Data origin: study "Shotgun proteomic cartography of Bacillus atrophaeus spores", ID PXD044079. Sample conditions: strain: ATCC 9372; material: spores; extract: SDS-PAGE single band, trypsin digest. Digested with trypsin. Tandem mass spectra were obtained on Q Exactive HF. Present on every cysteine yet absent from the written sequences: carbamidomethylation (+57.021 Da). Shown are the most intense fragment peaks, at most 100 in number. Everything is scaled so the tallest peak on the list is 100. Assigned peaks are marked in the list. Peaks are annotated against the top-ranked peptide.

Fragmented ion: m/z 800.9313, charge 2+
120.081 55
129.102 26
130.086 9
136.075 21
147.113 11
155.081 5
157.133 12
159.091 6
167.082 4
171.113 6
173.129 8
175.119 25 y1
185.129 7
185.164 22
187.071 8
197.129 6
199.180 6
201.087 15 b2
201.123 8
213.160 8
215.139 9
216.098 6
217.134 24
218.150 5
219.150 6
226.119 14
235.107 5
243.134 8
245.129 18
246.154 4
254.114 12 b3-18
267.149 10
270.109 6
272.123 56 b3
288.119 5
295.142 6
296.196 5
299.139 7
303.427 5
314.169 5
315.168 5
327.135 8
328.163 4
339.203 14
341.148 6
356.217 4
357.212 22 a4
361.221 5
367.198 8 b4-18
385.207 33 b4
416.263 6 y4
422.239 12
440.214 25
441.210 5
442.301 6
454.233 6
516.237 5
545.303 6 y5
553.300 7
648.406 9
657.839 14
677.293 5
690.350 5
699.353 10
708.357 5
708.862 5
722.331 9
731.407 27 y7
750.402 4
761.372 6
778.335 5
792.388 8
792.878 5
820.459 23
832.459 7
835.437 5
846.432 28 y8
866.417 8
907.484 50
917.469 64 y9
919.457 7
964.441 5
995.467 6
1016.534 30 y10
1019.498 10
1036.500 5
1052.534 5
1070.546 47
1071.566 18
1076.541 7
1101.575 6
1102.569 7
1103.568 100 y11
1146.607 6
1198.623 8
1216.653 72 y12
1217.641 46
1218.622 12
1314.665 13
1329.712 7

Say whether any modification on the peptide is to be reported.
No, there is none to report.

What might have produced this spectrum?
EAAIISVADSVEAAVR
Probability: 99%
Probable second peptide in the scan: ADTPFYSGDLLGFAK/2 at m/z 801.40, with 147.113 y1, 187.071 b2, 218.150 y2, 288.119 b3, 422.239 y4, 648.406 y6, 820.459 y8, 907.484 y9, 1070.546 y10, 1314.665 y12